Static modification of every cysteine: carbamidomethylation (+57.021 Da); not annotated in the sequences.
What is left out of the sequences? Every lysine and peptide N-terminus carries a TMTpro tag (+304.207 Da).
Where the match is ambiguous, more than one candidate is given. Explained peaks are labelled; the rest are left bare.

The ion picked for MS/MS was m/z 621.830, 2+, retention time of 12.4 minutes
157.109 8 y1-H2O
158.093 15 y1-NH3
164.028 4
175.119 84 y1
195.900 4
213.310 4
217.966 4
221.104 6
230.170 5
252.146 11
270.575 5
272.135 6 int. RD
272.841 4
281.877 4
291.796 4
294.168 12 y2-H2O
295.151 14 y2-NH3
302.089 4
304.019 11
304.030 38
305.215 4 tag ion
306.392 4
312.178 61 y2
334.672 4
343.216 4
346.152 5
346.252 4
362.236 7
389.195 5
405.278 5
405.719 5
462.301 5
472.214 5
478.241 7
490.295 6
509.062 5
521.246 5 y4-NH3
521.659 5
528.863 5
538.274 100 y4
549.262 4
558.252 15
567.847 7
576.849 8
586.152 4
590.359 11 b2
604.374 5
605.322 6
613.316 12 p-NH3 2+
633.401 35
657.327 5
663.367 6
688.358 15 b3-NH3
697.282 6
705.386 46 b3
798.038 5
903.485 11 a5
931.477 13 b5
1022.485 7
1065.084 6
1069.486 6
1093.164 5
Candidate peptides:
  ERDPEHR (prob. 80%)

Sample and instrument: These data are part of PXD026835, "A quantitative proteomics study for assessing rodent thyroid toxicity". The sample originates from Rattus norvegicus. Conditions of this sample: strain: Wistar (RjHan:WI), male; material: liver; fraction: 2. Digestion was done with trypsin. Measured on Q Exactive HF (HCD).